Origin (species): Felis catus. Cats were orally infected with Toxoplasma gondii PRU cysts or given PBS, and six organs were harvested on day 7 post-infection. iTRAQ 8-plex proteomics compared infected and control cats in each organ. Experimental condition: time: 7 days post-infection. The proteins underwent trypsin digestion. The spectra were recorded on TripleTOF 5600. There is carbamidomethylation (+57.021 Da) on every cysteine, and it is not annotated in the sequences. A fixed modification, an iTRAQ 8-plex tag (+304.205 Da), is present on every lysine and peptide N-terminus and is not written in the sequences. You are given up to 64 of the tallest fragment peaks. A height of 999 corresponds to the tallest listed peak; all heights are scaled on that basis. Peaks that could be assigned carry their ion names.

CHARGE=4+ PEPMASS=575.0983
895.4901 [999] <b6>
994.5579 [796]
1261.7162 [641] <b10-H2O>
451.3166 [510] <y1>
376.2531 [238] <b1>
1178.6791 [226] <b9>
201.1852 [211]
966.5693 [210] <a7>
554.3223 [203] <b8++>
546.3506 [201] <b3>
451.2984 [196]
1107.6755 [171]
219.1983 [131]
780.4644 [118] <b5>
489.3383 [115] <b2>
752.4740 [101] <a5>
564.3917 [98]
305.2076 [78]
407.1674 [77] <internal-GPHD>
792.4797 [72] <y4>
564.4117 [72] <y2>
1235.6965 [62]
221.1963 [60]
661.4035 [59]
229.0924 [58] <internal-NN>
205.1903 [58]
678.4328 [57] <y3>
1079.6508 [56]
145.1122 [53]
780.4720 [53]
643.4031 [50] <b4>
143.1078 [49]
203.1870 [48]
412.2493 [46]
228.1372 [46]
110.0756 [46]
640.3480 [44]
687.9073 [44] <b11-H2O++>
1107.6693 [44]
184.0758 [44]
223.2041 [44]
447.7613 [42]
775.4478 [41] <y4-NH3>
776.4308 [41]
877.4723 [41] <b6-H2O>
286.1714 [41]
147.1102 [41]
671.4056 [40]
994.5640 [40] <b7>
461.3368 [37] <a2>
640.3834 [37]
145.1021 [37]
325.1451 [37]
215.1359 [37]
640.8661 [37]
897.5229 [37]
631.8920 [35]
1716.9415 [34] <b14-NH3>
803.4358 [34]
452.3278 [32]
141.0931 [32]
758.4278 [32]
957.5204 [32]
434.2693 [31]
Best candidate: AIGPHDVLATLLNNLK
Match confidence: high, 99%
Precursor mass error: -3.8 ppm; Matched intensity: 57%; Cleavages seen: 13 of 15; Organism: Felis catus